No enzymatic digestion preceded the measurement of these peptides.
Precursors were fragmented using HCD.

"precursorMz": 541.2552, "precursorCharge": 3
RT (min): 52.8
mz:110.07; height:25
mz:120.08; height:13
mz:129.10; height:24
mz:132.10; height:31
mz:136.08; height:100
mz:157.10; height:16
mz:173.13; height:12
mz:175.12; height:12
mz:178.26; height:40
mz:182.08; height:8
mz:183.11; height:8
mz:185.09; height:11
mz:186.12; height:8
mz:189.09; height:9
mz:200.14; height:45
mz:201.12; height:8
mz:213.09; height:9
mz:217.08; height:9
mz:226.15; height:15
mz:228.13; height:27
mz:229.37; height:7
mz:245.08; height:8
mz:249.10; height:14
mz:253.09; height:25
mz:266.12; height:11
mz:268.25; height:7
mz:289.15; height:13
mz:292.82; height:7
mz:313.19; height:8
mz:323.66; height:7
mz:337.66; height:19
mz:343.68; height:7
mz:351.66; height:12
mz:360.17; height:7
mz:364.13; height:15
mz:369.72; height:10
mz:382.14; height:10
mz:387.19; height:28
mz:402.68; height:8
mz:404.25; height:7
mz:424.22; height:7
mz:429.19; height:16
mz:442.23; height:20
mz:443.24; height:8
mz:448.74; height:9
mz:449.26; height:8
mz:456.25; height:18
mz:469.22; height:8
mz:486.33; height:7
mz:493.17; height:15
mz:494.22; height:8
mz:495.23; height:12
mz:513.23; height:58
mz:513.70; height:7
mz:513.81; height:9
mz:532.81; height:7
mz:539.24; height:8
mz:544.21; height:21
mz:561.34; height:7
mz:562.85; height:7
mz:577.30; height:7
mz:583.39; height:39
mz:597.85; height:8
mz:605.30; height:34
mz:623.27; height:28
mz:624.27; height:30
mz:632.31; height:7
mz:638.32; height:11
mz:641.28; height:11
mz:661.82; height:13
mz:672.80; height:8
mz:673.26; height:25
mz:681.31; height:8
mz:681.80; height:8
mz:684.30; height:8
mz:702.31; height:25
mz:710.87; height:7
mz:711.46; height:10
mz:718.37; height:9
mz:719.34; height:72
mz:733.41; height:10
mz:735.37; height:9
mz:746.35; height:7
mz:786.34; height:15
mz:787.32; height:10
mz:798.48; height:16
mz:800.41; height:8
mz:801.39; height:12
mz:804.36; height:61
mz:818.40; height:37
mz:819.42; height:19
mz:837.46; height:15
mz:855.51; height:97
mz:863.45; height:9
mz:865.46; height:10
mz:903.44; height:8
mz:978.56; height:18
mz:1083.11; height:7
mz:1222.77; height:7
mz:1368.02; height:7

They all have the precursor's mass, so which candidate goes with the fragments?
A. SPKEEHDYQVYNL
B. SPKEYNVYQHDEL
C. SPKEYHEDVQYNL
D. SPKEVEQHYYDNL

Option: B; peptide: SPKEYNVYQHDEL. How many b and y ions does each candidate match? 6 for A, 14 for B, 7 for C and 6 for D.

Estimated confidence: confident
Annotation:
imm(H): 110.07
y1: 132.10
imm(Y): 136.08
b3 2+: 157.10
b2: 185.09
internal-DE-CO: 217.08
internal-PK: 226.15
internal-DE: 245.08
internal-HD: 253.09
internal-QH: 266.12
b3: 313.19
b6-NH3 2+: 351.66
b6 2+: 360.17
internal-HDE-H2O: 364.13
internal-HDE: 382.14
y6 2+: 402.68
b4-H2O: 424.22
internal-YQH: 429.19
b4: 442.23
y4-H2O: 495.23
y4: 513.23
internal-YQHD: 544.21
a5: 577.30
b5: 605.30
y5-H2O: 623.27
y5-NH3: 624.27
internal-PKEYN: 632.31
y5: 641.28
b11-NH3 2+: 672.80
b11 2+: 681.31
b6-NH3: 702.31
b6: 719.34
y6-H2O: 786.34
y6-NH3: 787.32
b7-H2O: 800.41
b7-NH3: 801.39
y6: 804.36
b7: 818.40